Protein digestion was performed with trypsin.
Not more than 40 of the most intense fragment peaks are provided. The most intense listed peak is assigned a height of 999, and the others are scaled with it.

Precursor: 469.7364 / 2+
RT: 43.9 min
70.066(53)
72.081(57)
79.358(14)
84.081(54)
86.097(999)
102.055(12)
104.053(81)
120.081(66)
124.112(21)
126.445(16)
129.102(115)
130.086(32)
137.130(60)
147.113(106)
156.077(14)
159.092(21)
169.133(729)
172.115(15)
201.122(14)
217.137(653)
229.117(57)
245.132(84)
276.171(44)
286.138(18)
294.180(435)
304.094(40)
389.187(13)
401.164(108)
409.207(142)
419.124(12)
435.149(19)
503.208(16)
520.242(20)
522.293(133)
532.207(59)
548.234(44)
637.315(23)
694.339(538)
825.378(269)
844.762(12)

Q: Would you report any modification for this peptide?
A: Negative.

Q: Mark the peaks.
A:
mz,ion
147.113,y1 +K
294.180,y2 +F
409.207,y3 +D
522.293,y4 +I
637.315,y5 +D
694.339,y6 +G
825.378,y7 +M
245.132,b2 +IM
129.102,y1-18
130.086,y1-17
276.171,y2-18
217.137,a2
201.122,DI-28 internal
229.117,DI internal
286.138,GDI internal
304.094,MGD internal
401.164,GDID internal
84.081,Imm-K-17
86.097,Imm-L/I
104.053,Imm-M
120.081,Imm-F

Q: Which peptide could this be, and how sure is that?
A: IMGDIDFK, 0.99

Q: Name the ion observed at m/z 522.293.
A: m/z 522.293 represents y4, namely the last 4 residues (IDFK), charge 1+.

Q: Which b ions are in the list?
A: b2.

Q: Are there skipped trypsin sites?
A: Zero.

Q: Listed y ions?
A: y1, y2, y3, y4, y5, y6 and y7.